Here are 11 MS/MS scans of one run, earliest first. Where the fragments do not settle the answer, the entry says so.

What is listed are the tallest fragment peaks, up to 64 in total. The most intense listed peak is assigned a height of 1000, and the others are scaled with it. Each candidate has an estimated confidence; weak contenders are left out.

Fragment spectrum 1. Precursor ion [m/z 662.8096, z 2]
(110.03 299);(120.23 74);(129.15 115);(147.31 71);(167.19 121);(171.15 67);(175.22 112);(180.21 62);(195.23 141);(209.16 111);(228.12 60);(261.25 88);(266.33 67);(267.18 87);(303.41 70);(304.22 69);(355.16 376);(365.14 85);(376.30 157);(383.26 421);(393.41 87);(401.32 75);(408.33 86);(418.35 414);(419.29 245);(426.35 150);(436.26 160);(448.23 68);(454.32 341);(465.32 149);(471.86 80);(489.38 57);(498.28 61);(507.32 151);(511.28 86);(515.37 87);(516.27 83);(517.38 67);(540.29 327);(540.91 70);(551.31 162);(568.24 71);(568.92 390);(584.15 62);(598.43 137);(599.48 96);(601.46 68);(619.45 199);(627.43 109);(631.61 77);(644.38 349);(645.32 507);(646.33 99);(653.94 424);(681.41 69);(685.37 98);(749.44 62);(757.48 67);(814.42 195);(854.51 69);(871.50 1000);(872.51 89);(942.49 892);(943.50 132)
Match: STGHAGGIHNW[+31.9898]R
ID confidence: 90%
Chemical formula: C55H81N21O18
Theoretical neutral mass: 1323.6068 Da
Error: -1.7 ppm
Matched intensity: 61%
Assignments: 175.22 is y1; 393.41 is y2; 507.32 is y3; 644.38 is y4; 757.48 is y5; 814.42 is y6; 871.50 is y7; 942.49 is y8; 471.86 is y8^2+; 540.29 is y9^2+; 568.92 is y10^2+; 619.45 is y11^2+; 383.26 is b4; 454.32 is b5; 511.28 is b6; 568.24 is b7; 681.41 is b8; 376.30 is y2-NH3; 489.38 is y3-H2O; 627.43 is y4-NH3; 854.51 is y7-NH3; 171.15 is b2-H2O; 228.12 is b3-H2O; 365.14 is b4-H2O; 436.26 is b5-H2O; 426.35 is a5; 653.94 is prec-H2O^2+; 110.03 is immonium H; 872.51 is y7 13C; 943.50 is y8 13C

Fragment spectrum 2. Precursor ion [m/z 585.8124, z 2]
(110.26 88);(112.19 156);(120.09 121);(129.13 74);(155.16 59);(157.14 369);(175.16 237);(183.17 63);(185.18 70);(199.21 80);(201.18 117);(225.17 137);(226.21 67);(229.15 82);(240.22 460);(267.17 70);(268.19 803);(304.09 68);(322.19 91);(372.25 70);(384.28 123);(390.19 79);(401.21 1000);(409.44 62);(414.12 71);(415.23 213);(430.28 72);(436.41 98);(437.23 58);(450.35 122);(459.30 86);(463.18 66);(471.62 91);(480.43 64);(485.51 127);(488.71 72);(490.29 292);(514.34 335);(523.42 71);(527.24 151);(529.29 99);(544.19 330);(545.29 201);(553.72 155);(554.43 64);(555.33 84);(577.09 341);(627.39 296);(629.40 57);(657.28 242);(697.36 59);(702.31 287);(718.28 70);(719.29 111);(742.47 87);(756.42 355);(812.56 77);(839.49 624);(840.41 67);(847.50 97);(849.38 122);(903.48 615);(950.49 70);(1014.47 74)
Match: [+26.0157]-LQM[+15.9949]ELLPER
ID confidence: 45%
Alternative assignments: [+26.0157]-LQM[+15.9949]ELIPER, 45%
These differ only by I and L, which have the same mass.
Assignments, taking the likeliest candidate: 175.16 is y1; 304.09 is y2; 401.21 is y3; 514.34 is y4; 627.39 is y5; 756.42 is y6; 903.48 is y7; 268.19 is b2; 415.23 is b3; 544.19 is b4; 657.28 is b5; 157.14 is y1-H2O; 384.28 is y3-NH3; 1014.47 is y8-NH3; 527.24 is b4-NH3; 849.38 is b7-H2O; 112.19 is a1; 240.22 is a2; 629.40 is a5; 742.47 is a6; 577.09 is prec-H2O^2+

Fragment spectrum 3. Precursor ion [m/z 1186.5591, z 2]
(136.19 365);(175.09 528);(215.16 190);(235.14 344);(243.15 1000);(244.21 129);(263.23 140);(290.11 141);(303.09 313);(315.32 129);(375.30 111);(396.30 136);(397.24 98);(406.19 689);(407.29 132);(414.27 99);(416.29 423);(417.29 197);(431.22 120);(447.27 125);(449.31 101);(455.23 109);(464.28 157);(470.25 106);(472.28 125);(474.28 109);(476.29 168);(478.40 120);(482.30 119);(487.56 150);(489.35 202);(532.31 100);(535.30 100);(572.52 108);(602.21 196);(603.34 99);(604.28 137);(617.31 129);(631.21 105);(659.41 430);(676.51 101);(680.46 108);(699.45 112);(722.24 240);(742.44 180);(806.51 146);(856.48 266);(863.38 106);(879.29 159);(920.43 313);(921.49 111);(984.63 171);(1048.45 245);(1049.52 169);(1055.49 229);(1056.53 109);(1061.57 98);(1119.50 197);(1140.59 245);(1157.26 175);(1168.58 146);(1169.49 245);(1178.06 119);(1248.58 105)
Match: IEYVGNGYINEAQNM[+15.9949]GWLQR picked at isotope +1
ID confidence: 95%
Chemical formula: C104H155N29O33S
Theoretical neutral mass: 2370.1063 Da
Matched intensity: 47%
Assignments: 175.09 is y1; 303.09 is y2; 416.29 is y3; 602.21 is y4; 659.41 is y5; 806.51 is y6; 920.43 is y7; 1048.45 is y8; 1119.50 is y9; 1248.58 is y10; 243.15 is b2; 406.19 is b3; 879.29 is b8-NH3; 215.16 is a2; 136.19 is immonium Y; 407.29 is b3 13C; 603.34 is y4 13C; 921.49 is y7 13C; 1049.52 is y8 13C

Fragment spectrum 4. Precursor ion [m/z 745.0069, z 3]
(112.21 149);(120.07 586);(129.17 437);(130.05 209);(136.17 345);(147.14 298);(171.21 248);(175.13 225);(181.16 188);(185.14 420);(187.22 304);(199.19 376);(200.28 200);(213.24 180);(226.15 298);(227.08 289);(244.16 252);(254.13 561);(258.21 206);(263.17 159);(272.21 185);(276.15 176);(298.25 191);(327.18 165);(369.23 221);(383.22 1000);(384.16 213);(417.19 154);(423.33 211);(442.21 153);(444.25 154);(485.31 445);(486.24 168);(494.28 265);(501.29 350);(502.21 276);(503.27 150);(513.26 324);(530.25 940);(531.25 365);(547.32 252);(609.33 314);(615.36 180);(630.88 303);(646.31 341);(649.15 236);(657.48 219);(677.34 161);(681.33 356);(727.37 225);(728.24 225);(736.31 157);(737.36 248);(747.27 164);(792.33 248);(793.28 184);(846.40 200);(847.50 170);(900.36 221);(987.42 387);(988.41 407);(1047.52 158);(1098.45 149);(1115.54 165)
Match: [+26.0157]-INEFFDQPTQSYQDAFEK
ID confidence: 90%
Theoretical neutral mass: 2232.0011 Da
Error: -1.0 ppm
Matched intensity: 49%
Assignments: 147.14 is y1; 276.15 is y2; 423.33 is y3; 494.28 is y4; 609.33 is y5; 737.36 is y6; 369.23 is y6^2+; 900.36 is y7; 987.42 is y8; 1115.54 is y9; 657.48 is y11^2+; 1047.52 is y17^2+; 254.13 is b2; 383.22 is b3; 530.25 is b4; 677.34 is b5; 792.33 is b6; 129.17 is y1-H2O; 1098.45 is y9-NH3; 513.26 is b4-NH3; 112.21 is a1; 226.15 is a2; 120.07 is immonium F; 136.17 is immonium Y; 384.16 is b3 13C; 531.25 is b4 13C

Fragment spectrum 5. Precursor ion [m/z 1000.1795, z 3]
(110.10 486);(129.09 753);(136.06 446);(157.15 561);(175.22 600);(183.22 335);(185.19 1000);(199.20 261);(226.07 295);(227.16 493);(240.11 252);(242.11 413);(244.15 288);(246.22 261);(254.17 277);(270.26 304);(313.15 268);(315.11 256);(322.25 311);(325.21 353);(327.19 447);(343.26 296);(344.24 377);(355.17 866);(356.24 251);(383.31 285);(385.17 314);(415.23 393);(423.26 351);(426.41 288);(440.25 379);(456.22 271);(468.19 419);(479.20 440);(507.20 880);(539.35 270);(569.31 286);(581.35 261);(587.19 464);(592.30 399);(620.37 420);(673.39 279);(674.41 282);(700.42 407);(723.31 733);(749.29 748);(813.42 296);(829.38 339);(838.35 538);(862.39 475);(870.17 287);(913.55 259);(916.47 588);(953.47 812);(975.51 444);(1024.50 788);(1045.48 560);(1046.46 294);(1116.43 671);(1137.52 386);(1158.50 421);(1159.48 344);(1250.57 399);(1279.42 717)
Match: SNKPFVAINC[+57.0215]GALPEQLLESELFGHAR picked at isotope +1
ID confidence: 98%
Chemical formula: C133H209N37O40S
Theoretical neutral mass: 2996.5178 Da
Matched intensity: 27%
Assignments: 175.22 is y1; 246.22 is y2; 383.31 is y3; 440.25 is y4; 587.19 is y5; 700.42 is y6; 829.38 is y7; 916.47 is y8; 1045.48 is y9; 1158.50 is y10; 813.42 is y14^2+; 870.17 is y15^2+; 673.39 is b6; 157.15 is y1-H2O; 569.31 is y5-H2O; 313.15 is b3-NH3; 110.10 is immonium H; 1046.46 is y9 13C; 1159.48 is y10 13C

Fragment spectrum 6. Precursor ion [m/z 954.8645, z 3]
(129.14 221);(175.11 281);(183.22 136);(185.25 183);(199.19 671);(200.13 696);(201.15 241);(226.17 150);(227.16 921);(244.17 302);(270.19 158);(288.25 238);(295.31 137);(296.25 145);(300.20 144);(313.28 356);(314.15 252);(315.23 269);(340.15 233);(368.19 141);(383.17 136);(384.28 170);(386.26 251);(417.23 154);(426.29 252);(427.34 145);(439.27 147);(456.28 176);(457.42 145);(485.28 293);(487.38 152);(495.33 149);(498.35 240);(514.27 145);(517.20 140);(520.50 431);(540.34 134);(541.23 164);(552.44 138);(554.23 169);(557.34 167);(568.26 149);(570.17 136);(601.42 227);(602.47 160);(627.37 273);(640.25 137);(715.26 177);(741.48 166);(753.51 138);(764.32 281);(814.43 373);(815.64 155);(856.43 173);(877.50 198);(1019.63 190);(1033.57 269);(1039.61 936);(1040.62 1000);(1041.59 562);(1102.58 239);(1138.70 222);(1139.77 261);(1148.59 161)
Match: VTVTLSLTAGMYHQFDKALRDLLIR picked at isotope +1
ID confidence: 70%
Assignments: 175.11 is y1; 288.25 is y2; 315.23 is y5^2+; 300.20 is b3; 601.42 is b6; 270.19 is y2-H2O; 183.22 is b2-H2O; 383.17 is b4-H2O or y3-H2O; 514.27 is b5 or y4

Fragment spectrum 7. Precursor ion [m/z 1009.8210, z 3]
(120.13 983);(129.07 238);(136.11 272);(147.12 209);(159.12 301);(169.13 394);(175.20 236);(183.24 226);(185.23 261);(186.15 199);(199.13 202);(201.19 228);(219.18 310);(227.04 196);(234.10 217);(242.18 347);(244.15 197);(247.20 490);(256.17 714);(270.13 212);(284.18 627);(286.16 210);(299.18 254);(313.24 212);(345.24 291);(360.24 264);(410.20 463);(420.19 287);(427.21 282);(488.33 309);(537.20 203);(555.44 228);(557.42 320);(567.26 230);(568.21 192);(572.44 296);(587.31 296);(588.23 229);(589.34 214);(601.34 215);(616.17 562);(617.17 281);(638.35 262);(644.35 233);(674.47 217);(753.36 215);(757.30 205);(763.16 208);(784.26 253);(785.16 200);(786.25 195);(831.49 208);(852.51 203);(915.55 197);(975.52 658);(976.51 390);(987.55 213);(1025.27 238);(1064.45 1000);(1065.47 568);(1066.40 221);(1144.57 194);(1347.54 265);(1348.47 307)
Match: FVLPGDM[+15.9949]AGAPALQFFPWPDVDAFGESK picked at isotope +2
ID confidence: 90%
Chemical formula: C143H201N31O40S
Theoretical neutral mass: 3024.4368 Da
Matched intensity: 46%
Assignments: 147.12 is y1; 234.10 is y2; 420.19 is y4; 567.26 is y5; 284.18 is y5^2+; 638.35 is y6; 753.36 is y7; 852.51 is y8; 1064.45 is y10; 1347.54 is y12; 674.47 is y12^2+; 247.20 is b2; 360.24 is b3; 975.52 is b10; 488.33 is b10^2+; 572.44 is b12^2+; 129.07 is y1-H2O; 345.24 is y3-H2O; 219.18 is a2; 601.34 is a6; 120.13 is immonium F; 159.12 is immonium W; 976.51 is b10 13C; 1065.47 is y10 13C

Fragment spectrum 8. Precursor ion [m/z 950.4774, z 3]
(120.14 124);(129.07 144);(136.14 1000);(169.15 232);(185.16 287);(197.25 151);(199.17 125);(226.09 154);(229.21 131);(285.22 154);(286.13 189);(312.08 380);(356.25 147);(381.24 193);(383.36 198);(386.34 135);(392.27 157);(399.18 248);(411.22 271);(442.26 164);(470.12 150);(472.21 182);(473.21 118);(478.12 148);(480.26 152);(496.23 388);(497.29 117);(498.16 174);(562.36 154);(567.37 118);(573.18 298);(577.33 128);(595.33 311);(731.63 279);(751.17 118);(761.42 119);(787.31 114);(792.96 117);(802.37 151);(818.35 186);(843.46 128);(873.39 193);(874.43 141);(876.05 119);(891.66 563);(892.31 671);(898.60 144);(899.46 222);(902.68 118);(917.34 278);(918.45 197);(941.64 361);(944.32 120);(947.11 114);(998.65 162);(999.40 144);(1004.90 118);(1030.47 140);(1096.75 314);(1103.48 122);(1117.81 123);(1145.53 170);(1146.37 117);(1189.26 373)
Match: LIGIMSRTFGEAAC[+57.0215]QQELEAFLAHR picked at isotope +1
ID confidence: 70%
Assignments: 312.08 is y2; 496.23 is y4; 843.46 is y7; 751.17 is y12^2+; 787.31 is y13^2+; 1117.81 is y19^2+; 386.34 is b7^2+; 947.11 is b17^2+; 1103.48 is b20^2+; 892.31 is b24^3+; 873.39 is b16-H2O^2+; 199.17 is a2 or b4^2+; 818.35 is b15^2+ or y21^3+; 944.32 is prec-H2O^3+; 120.14 is immonium F; 497.29 is y4 13C

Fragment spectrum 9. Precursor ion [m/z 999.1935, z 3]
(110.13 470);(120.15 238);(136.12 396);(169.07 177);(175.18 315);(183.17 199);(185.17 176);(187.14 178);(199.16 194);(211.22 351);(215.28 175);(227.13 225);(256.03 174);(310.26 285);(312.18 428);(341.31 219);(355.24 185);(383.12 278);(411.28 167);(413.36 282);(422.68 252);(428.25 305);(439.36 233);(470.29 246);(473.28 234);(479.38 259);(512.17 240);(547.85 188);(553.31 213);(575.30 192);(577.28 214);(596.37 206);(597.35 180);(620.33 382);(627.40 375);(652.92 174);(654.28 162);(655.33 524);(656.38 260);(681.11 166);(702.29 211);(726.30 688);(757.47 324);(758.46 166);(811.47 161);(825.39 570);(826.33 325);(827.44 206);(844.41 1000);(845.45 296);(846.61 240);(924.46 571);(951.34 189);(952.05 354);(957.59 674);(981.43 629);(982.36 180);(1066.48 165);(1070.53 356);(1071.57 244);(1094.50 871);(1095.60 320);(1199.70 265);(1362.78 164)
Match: IN[-17.0265]GSYHAVVGLPLVETYELLSHFNALR
ID confidence: 70%
Assignments: 175.18 is y1; 473.28 is y4; 620.33 is y5; 757.47 is y6; 844.41 is y7; 422.68 is y7^2+; 957.59 is y8; 479.38 is y8^2+; 1070.53 is y9; 1199.70 is y10; 1362.78 is y11; 951.34 is y16^2+; 211.22 is b2; 355.24 is b4; 655.33 is b6; 726.30 is b7; 825.39 is b8; 413.36 is b8^2+; 924.46 is b9; 981.43 is b10; 1094.50 is b11; 547.85 is b11^2+; 652.92 is b13^2+; 702.29 is b14^2+; 341.31 is y3-H2O; 183.17 is a2; 110.13 is immonium H; 120.15 is immonium F; 136.12 is immonium Y; 656.38 is b6 13C; 758.46 is y6 13C; 826.33 is b8 13C; 845.45 is y7 13C; 982.36 is b10 13C; 1071.57 is y9 13C; 1095.60 is b11 13C

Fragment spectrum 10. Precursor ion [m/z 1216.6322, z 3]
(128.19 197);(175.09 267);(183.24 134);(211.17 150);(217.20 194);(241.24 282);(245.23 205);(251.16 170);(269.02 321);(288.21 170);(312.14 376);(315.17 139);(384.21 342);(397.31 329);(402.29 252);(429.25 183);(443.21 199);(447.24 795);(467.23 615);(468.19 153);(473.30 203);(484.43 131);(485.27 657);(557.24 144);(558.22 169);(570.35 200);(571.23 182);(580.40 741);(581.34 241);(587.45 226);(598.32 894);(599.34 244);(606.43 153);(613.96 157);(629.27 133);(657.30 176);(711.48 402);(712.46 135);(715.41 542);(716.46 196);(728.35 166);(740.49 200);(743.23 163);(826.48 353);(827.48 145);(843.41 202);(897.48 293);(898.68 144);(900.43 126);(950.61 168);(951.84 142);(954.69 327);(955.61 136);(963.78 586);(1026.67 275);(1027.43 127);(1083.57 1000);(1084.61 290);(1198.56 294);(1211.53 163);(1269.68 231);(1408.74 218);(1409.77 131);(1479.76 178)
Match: [+43.0058]-IIDTLIDAGANALELGVPFSDPLADGPTIQNANLR
ID confidence: 60%
Assignments: 175.09 is y1; 288.21 is y2; 402.29 is y3; 473.30 is y4; 587.45 is y5; 715.41 is y6; 1026.67 is y9; 1083.57 is y10; 1198.56 is y11; 1269.68 is y12; 1479.76 is y14; 740.49 is y14^2+; 963.78 is y18^2+; 1211.53 is b12; 384.21 is y3-H2O; 570.35 is y5-NH3; 954.69 is y18-H2O^2+; 716.46 is y6 13C; 1084.61 is y10 13C

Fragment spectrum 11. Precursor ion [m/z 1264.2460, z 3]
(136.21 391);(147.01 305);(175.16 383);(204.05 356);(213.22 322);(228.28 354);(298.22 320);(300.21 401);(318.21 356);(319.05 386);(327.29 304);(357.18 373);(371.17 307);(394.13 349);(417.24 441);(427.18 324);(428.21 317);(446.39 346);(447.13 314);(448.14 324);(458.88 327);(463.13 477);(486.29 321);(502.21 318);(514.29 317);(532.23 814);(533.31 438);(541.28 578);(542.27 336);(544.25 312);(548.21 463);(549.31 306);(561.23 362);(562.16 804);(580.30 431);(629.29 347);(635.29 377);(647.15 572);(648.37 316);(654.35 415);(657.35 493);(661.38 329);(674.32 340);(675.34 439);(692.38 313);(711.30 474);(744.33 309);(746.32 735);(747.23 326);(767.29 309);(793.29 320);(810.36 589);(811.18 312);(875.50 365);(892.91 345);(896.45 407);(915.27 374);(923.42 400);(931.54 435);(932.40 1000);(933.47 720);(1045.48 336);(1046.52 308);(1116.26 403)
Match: YDDADMVIVNTC[+57.0215]GFIDSAVQESLEAIGEALNEN[+0.9840]GK picked at isotope +2
ID confidence: 75%
Alternative assignments: YDDADMVIVNTC[+57.0215]GFIDSAVQESLEAIGEALN[+0.9840]ENGK picked at isotope +2, 15%
Assignments, taking the likeliest candidate: 147.01 is y1; 204.05 is y2; 319.05 is y3; 448.14 is y4; 562.16 is y5; 675.34 is y6; 746.32 is y7; 875.50 is y8; 932.40 is y9; 1045.48 is y10; 394.13 is b3; 580.30 is b5; 711.30 is b6; 810.36 is b7; 923.42 is b8; 136.21 is immonium Y; 747.23 is y7 13C; 811.18 is b7 13C; 933.47 is y9 13C

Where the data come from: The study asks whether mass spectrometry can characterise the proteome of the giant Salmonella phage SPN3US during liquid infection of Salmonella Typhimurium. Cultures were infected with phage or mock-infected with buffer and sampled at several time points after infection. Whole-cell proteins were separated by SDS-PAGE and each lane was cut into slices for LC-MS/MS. Recorded for this sample: organism: Salmonella enterica serovar Typhimurium; material: cells; medium: M9CA medium with glucose. The enzyme used for digestion was trypsin. Measurements were performed with Orbitrap Fusion Lumos as the instrument. Low-resolution MS/MS; allow 0.5 m/z on fragment masses.